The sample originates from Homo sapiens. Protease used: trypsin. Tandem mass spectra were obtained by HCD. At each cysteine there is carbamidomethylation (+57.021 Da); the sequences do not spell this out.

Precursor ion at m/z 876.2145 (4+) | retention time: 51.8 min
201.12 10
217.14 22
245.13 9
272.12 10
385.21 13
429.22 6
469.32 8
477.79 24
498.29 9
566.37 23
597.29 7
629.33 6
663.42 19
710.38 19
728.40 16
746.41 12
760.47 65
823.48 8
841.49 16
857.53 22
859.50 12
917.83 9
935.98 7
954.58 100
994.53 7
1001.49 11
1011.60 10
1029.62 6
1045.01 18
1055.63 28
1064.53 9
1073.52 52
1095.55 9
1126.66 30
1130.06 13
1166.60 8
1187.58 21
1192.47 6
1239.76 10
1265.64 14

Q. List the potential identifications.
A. IMTTLSVLLGVDLGSMDEEEEIATPPPPPPPKK
How sure: very high, 99%
Other contenders: none in contention

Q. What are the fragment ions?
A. int. LS = 201.12, a2 = 217.14, b2 = 245.13, int. GVD = 272.12, int. LGVD = 385.21, b4-H2O = 429.22, y4 = 469.32, y9(2+) = 477.79, y5 = 566.37, b6-H2O = 629.33, y6 = 663.42, b7-H2O = 728.40, b7 = 746.41, y7 = 760.47, b8-H2O = 841.49, y8 = 857.53, b8 = 859.50, y17(2+) = 935.98, y9 = 954.58, y18(2+) = 1001.49, b10-H2O = 1011.60, y19(2+) = 1045.01, y10 = 1055.63, y20-H2O(2+) = 1064.53, y20(2+) = 1073.52, y11 = 1126.66, y21(2+) = 1130.06, y22(2+) = 1187.58, y24(2+) = 1265.64